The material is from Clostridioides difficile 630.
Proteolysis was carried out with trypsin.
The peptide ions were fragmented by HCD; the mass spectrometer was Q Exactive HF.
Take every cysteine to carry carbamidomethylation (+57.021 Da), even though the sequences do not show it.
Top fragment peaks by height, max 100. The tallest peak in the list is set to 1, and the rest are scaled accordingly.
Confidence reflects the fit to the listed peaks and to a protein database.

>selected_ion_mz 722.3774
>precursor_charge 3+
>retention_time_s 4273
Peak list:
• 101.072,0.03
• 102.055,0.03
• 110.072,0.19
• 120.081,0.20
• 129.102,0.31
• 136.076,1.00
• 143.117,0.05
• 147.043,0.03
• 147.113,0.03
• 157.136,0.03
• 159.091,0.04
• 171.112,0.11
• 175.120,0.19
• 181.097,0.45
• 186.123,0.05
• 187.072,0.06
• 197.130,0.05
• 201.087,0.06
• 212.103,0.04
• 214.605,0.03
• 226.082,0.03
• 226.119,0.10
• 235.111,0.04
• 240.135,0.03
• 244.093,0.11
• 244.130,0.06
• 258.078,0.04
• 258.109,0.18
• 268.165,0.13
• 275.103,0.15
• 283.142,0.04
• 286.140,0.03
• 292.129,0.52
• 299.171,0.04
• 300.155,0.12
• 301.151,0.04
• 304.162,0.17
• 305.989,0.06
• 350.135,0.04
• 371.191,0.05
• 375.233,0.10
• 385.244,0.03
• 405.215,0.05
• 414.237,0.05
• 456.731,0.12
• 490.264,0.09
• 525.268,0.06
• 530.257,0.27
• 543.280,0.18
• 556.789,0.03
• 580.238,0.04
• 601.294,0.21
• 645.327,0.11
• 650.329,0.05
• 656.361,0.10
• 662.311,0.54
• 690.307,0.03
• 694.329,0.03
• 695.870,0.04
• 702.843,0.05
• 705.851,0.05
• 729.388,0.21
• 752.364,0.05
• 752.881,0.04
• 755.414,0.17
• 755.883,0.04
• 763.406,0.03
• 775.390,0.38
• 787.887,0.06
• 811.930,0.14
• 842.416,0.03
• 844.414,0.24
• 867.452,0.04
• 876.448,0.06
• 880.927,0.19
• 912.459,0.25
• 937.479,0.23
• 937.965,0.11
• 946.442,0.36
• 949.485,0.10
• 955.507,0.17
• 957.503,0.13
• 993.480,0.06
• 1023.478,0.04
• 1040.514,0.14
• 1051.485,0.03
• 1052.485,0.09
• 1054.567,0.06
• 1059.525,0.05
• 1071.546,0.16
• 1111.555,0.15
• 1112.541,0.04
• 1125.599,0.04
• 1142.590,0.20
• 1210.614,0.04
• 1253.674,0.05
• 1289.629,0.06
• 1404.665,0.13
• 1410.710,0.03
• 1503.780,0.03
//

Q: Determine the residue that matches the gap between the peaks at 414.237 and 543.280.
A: The spacing of 129.043 matches glutamate (E), whose residue mass is 129.043.

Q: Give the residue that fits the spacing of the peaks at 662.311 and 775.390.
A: The difference is 113.079, which corresponds to leucine or isoleucine (L/I), residue mass 113.084.

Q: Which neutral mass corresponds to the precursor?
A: It is 2164.110 Da, since (m/z − 1.00728) × 3 gives that value.

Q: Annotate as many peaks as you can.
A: {"y1": 175.12, "y3": 375.23, "y4": 490.26, "y6": 662.31, "y7": 775.39, "y8": 912.46, "y8++": 456.73, "y9": 1040.51, "y10": 1111.56, "y11": 1210.61, "y13": 1410.71, "y13++": 705.85, "y15++": 811.93, "y16++": 876.45, "b2": 171.11, "b3": 286.14, "b4": 414.24, "b5": 543.28, "b6": 656.36, "b9": 955.51, "b10": 1054.57, "b11": 1125.60, "b12": 1253.67, "b13++": 695.87, "y9-NH3": 1023.48, "y16-H2O++": 867.45, "b5-H2O": 525.27, "b18-H2O++": 937.48, "b18-NH3++": 937.97, "a2": 143.12, "internal-VAQ": 299.17, "internal-VAE": 300.16, "internal-GDK": 301.15, "internal-AEVA": 371.19, "immonium Q": 101.07, "immonium E": 102.06, "immonium H": 110.07}

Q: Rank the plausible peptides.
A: LGDKEIVAEVAQHIGDDTVR
ID confidence: confident
Also possible: nothing close

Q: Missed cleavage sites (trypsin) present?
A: 1, after K4.

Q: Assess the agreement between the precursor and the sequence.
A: The deviation from the calculated m/z of 722.3781 is -0.9 ppm.

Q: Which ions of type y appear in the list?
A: y1, y3, y4, y6, y7, y8, y9, y10, y11, y13, y15 and y16.